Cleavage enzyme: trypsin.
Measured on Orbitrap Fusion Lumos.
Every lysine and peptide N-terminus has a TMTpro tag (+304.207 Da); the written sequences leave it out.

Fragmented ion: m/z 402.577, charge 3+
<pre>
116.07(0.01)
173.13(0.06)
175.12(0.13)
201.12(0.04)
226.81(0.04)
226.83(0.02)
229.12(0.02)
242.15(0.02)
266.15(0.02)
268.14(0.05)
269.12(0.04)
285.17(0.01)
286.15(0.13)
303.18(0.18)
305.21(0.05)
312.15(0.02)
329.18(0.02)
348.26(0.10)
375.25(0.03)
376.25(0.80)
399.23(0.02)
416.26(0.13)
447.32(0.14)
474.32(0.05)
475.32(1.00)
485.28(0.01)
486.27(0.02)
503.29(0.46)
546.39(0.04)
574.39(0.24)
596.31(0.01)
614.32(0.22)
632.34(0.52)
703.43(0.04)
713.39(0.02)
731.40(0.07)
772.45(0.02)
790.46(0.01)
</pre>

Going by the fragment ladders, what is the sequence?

The precursor ion (m/z 402.577, charge 3+) has a neutral mass of 1204.709 Da.

The y-ion series, read from the C-terminus, with a start of 19.018 (water plus a proton):
y1 175.12: +156.10 = R
y2 303.18: +128.06 = Q
y3 416.26: +113.08 = L/I
y4 503.29: +87.03 = S
y5 632.34: +129.05 = E
y6 731.40: +99.06 = V
MH+ exceeds the last y ion by 474.32, corresponding to a gap that could be A + V, or G + L/I, after taking off the terminal +304.21

b ladder, read from the N-terminal end, beginning with a proton (1.007):
b1 376.25: +375.24 = A with the terminal +304.21
b2 475.32: +99.07 = V
b3 574.39: +99.07 = V
b4 703.43: +129.04 = E
b5 790.46: +87.03 = S
From the last b ion up to MH+ less water: 397.25 = an open gap

matched_peptide = AVVESIQR; calculated_mass = 1204.710 Da. The masses do not tell L from I, so that choice is not read from the ladders.

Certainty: almost certain
Marked peaks: 173.13 = int(SI-CO), 175.12 = y1, 201.12 = int(SI), 229.12 = int(VE), 242.15 = int(IQ), 285.17 = y2-H2O, 286.15 = y2-NH3, 303.18 = y2, 305.21 = tag ion, 329.18 = int(SIQ), 348.26 = a1, 376.25 = b1, 399.23 = y3-NH3, 416.26 = y3, 447.32 = a2, 475.32 = b2, 485.28 = y4-H2O, 486.27 = y4-NH3, 503.29 = y4, 546.39 = a3, 574.39 = b3, 614.32 = y5-H2O, 632.34 = y5, 703.43 = b4, 713.39 = y6-H2O, 731.40 = y6, 772.45 = b5-H2O, 790.46 = b5